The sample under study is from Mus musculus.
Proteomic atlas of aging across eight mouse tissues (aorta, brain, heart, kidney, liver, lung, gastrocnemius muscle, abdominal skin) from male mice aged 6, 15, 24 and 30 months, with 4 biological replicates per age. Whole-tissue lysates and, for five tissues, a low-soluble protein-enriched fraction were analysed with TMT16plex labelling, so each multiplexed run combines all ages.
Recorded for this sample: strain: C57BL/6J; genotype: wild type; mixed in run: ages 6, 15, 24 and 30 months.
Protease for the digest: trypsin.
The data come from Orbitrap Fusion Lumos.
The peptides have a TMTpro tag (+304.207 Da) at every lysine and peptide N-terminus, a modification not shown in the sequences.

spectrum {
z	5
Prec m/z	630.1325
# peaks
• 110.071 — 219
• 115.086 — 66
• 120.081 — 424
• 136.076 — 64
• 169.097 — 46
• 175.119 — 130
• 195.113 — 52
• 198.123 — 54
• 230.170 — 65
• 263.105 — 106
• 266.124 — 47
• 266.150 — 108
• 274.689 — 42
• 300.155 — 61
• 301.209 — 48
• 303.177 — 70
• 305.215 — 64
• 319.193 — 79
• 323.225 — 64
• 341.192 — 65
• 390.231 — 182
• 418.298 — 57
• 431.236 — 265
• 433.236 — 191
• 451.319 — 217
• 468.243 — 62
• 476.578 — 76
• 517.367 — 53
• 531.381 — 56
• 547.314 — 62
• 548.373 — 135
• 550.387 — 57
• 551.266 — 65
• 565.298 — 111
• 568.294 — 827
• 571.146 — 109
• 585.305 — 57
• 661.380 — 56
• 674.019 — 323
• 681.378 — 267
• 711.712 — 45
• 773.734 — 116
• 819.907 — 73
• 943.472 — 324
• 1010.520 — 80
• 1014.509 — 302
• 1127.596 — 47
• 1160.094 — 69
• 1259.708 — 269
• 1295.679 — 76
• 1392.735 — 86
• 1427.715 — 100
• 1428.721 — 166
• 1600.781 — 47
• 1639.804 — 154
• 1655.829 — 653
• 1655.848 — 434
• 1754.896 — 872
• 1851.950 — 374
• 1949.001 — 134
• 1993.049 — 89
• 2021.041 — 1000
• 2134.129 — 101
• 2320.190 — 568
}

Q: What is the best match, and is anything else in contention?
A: ERPQDRPEDLDVPPALADFIHQQR (prob. 99%)

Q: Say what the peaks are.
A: 110.071 imm(H) | 120.081 imm(F) | 169.097 int PA | 175.119 y1 | 195.113 int PP | 266.124 int HQ | 266.150 int PPA | 300.155 int LAD | 303.177 y2 | 305.215 tag ion | 341.192 y5(2+) | 431.236 y3 | 468.243 int PALAD | 476.578 b9(3+) | 551.266 y4-NH3 | 565.298 int PPALAD | 568.294 y4 | 674.019 b15(3+) | 681.378 y5 | 711.712 b16(3+) | 773.734 b18(3+) | 819.907 b11-NH3(2+) | 943.472 y7 | 1010.520 b15(2+) | 1014.509 y8 | 1127.596 y9 | 1160.094 b18(2+) | 1295.679 y11 | 1392.735 y12 | 1427.715 b9 | 1428.721 b9+i | 1655.829 b11 | 1754.896 b12 | 1851.950 b13 | 1949.001 b14

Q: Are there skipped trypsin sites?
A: It has none.

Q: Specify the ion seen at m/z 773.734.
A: m/z 773.734 is labelled b18(3+), which refers to the first 18 residues (ERPQDRPEDLDVPPALAD), charge 3+.

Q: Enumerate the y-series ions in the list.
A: y1, y2, y3, y4, y5, y7, y8, y9, y11 and y12.

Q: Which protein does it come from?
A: Exosome complex component 10 (Exosc10, P56960), residues 222 to 245.